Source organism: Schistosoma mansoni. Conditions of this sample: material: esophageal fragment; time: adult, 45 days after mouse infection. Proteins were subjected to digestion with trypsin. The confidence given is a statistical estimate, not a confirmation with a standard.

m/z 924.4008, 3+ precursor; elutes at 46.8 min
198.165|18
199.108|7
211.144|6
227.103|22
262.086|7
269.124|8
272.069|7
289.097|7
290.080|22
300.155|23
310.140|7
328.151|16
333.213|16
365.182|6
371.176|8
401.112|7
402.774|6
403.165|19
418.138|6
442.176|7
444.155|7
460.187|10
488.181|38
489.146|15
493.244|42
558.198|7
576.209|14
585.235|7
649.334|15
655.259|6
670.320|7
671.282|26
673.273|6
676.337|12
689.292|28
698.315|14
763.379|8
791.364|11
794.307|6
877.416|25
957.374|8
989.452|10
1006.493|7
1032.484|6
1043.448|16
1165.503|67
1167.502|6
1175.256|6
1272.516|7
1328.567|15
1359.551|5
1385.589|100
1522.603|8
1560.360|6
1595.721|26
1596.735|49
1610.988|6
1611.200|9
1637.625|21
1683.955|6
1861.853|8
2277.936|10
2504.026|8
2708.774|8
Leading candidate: GTQC(+57.02)EIPETC(+57.02)PIGYC(+57.02)QNNGVC(+57.02)SVK (90%)
Calculated monoisotopic mass: 2770.1819 Da; Intensity explained: 67%; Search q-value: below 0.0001; Precursor neutral mass: 2770.181 Da; Residues the ladder does not order: G1-E5, P7-C10, P11-I12, C15-Q16, G19-V20, S22-K24
Ion assignments:
1385.59 y12
1165.50 y10
1596.74 y14 iso1
493.24 y4
488.18 int PETC(+57.02)
689.29 b6
671.28 b6-H2O
1595.72 y14
877.42 y8
290.08 int C(+57.02)E
227.10 int PE
403.17 int C(+57.02)EI
333.21 y3
328.15 int PET
1328.57 y11
649.33 y6
576.21 b5
698.32 int PETC(+57.02)PI
763.38 y7
371.18 int C(+57.02)PI
269.12 b3-H2O
585.24 int PETC(+57.02)P
262.09 int TC(+57.02)
558.20 b5-H2O
310.14 int PET-H2O
272.07 int C(+57.02)E-H2O
199.11 int PE-CO
289.10 int QC(+57.02)
418.14 int QC(+57.02)E
211.14 int IP